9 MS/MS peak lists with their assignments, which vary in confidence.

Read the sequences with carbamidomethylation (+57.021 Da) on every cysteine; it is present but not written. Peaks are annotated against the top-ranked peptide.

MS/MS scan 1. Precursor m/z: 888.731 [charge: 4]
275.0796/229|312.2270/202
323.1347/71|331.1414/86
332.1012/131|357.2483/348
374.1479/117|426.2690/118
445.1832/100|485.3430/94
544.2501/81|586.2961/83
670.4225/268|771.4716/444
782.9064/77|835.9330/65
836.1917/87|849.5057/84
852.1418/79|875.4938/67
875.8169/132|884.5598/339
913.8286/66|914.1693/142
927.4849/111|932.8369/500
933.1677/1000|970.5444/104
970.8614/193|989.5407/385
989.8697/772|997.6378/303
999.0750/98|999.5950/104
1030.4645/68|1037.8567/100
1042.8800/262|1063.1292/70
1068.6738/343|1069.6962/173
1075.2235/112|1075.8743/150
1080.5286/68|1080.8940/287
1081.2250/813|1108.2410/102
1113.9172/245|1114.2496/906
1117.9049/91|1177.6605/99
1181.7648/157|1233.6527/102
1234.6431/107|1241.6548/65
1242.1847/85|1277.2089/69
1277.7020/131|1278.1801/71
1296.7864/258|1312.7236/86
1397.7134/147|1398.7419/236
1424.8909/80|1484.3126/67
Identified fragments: y3 +PIK at 357.2483, y4 +K at 485.3430, y6 +GQ at 670.4225, y7 +T at 771.4716, y8 +I at 884.5598, y9 +L at 997.6378, y10 +A at 1068.6738, y11 +I at 1181.7648, y12 +D at 1296.7864, y13 +K at 1424.8909, y16++ +AAM at 849.5057, y19++ +GLE at 999.0750, y20++ +K at 1063.1292, y22++ +ND at 1177.6605, y24++ +AQ at 1277.2089, y25++ +A at 1312.7236, y25+++ at 875.4938, y26+++ +D at 913.8286, y27++ +G at 1398.7419, y27+++ at 932.8369, y29+++ +GI at 989.5407, y30+++ +C at 1042.8800, y31+++ +N at 1080.8940, y32+++ +V at 1113.9172, b3 +IVV at 312.2270, b4 +N at 426.2690, b5 +C at 586.2961, NC internal at 275.0796, CGI internal at 331.1414, NCG internal at 332.1012, VNC internal at 374.1479, NCGI internal at 445.1832, y25+++ M+1 at 875.8169, y26+++ M+1 at 914.1693, y27+++ M+1 at 933.1677, y29+++ M+1 at 989.8697, y31+++ M+1 at 1081.2250, y32+++ M+1 at 1114.2496, y24++ M+1 at 1277.7020
Candidates:
#1 IVVNCGIGDAAQNDKGLEAAMKDIALITGQKPIK	0.99

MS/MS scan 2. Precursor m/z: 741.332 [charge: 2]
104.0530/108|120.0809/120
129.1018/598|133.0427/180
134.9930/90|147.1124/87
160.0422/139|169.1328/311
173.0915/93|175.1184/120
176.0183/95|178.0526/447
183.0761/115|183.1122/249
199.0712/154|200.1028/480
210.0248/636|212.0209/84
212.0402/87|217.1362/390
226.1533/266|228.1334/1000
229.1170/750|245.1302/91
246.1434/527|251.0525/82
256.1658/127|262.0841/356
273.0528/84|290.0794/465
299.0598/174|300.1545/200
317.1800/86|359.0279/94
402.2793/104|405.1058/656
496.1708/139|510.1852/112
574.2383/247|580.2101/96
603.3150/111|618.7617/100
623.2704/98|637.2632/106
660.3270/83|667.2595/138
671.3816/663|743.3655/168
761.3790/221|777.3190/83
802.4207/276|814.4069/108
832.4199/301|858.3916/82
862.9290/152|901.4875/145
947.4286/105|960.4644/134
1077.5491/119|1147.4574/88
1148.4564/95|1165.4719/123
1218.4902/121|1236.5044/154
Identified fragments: none
Candidates: no reliable match

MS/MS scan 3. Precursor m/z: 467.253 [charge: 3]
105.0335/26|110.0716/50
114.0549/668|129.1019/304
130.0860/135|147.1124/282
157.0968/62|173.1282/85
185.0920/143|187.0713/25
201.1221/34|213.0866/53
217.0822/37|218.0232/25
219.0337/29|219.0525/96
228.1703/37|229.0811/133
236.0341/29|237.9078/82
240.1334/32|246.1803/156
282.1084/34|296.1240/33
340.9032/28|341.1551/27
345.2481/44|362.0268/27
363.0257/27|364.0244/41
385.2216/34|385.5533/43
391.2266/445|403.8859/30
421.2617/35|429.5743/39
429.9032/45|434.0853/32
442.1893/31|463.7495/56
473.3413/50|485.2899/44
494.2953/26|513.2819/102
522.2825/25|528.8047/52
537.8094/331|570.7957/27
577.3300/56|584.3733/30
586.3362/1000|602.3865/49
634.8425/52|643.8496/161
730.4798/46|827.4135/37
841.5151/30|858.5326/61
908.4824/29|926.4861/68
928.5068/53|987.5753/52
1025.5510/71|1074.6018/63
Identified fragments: y1 +K at 147.1124, y2 +V at 246.1803, y3 +V at 345.2481, y3++ at 173.1282, y4 +K at 473.3413, y5 +E at 602.3865, y6 +K at 730.4798, y7 +Q at 858.5326, y8 +E at 987.5753, y8++ at 494.2953, y9 +S at 1074.6018, y9++ at 537.8094, y10++ +P at 586.3362, y10+++ at 391.2266, y11++ +D at 643.8496, y11+++ at 429.5743, b1 +(+42.01)-A at 114.0549, b2 +D at 229.0811, y1-H2O at 129.1019, y1-NH3 at 130.0860, y2-H2O at 228.1703, y5-H2O at 584.3733, y7-NH3 at 841.5151, y7-NH3++ at 421.2617, y8-H2O++ at 485.2899, y9-H2O++ at 528.8047, y10-H2O++ at 577.3300, y11-H2O++ at 634.8425, PS-CO internal at 157.0968, PS internal at 185.0920, DP internal at 213.0866, SE internal at 217.0822, PSEQ internal at 442.1893, y11+++ M+1 at 429.9032
Candidates:
#1 (+42.01)-ADPSEQKEKVVK	0.99

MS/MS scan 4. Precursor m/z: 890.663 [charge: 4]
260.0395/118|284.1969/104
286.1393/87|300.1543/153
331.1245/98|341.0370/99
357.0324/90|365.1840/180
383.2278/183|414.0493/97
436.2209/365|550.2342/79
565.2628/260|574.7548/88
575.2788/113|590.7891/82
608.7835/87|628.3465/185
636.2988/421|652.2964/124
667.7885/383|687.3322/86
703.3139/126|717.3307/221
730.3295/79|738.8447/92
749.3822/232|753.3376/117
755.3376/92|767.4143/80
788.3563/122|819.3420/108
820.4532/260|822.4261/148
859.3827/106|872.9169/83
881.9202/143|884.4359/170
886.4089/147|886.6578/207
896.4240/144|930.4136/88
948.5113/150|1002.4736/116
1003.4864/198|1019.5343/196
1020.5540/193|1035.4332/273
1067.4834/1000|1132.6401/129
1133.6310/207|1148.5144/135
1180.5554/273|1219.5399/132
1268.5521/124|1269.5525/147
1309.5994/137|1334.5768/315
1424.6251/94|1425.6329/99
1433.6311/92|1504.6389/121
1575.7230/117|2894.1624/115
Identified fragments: none
Candidates: unassigned

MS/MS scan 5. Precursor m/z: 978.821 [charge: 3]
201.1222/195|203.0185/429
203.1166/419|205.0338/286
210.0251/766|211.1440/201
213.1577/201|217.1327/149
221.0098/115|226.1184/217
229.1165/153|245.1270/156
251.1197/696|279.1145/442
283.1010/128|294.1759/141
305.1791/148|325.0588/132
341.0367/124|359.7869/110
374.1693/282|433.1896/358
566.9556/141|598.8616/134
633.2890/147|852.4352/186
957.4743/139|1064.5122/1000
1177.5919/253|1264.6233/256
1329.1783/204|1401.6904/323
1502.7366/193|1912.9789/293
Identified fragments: none
Candidates: no peptide assigned

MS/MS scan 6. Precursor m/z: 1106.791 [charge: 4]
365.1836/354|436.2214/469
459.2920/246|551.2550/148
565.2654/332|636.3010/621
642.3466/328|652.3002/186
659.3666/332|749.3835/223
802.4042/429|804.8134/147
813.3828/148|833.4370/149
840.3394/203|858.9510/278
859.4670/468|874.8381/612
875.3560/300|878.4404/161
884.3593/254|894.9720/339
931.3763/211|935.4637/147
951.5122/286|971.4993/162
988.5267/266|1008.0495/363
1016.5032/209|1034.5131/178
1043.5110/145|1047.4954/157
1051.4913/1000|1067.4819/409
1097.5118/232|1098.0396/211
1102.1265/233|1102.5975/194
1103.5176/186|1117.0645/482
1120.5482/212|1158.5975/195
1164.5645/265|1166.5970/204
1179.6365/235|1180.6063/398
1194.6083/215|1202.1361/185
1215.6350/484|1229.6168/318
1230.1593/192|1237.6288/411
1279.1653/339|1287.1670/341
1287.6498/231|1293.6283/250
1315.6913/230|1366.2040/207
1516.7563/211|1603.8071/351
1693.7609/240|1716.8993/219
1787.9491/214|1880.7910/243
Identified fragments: none
Candidates: unknown

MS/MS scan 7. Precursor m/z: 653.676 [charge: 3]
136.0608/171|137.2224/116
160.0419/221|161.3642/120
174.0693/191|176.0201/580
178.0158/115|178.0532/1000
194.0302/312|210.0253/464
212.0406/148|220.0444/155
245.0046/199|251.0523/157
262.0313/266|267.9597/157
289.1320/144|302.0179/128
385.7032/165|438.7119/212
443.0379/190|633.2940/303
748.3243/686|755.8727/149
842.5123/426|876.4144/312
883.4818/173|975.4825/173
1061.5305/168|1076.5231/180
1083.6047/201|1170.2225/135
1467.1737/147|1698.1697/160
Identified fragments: none
Candidates: none found

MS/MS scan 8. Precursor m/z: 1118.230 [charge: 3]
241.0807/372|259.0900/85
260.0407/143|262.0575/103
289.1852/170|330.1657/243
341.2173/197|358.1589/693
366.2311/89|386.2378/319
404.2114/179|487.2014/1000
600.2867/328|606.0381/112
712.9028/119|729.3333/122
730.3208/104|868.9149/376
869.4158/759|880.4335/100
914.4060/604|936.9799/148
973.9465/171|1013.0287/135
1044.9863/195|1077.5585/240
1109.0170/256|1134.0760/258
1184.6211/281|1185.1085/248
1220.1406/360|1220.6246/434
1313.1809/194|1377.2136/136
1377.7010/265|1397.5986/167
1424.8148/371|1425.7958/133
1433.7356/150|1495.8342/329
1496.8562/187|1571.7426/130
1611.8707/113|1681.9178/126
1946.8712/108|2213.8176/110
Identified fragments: none
Candidates: unknown

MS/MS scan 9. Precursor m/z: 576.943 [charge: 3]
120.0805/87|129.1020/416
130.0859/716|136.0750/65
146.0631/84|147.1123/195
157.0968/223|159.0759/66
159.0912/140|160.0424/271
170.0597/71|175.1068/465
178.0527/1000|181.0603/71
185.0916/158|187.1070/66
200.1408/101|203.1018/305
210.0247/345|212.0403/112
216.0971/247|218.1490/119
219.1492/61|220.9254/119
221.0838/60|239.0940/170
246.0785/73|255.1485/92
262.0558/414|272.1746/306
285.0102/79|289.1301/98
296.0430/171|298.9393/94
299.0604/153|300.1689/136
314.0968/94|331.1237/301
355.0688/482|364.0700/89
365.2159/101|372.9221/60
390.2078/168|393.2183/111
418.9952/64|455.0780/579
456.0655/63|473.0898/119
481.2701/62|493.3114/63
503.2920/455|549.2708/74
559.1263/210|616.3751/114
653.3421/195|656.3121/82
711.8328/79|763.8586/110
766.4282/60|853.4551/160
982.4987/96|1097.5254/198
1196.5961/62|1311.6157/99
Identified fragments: y1 +K at 147.1123, y2 +A at 218.1490, y3 +F at 365.2159, y4 +K at 493.3114, y5 +C at 653.3421, y6 +I at 766.4282, y7 +S at 853.4551, y8 +E at 982.4987, y9 +D at 1097.5254, y9++ at 549.2708, y10 +V at 1196.5961, y11 +D at 1311.6157, y11++ at 656.3121, y13++ +SQ at 763.8586, b2 +TT at 203.1018, y1-H2O at 129.1020, y1-NH3 at 130.0859, y2-H2O at 200.1408, y12-NH3++ at 711.8328, b2-H2O at 185.0916, a2 at 175.1068, SQD internal at 331.1237, imm(F) at 120.0805
Candidates:
#1 TTSQDVDESICKFAK	0.99

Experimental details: Sample origin: Arabidopsis thaliana. Spectra were acquired on Q Exactive.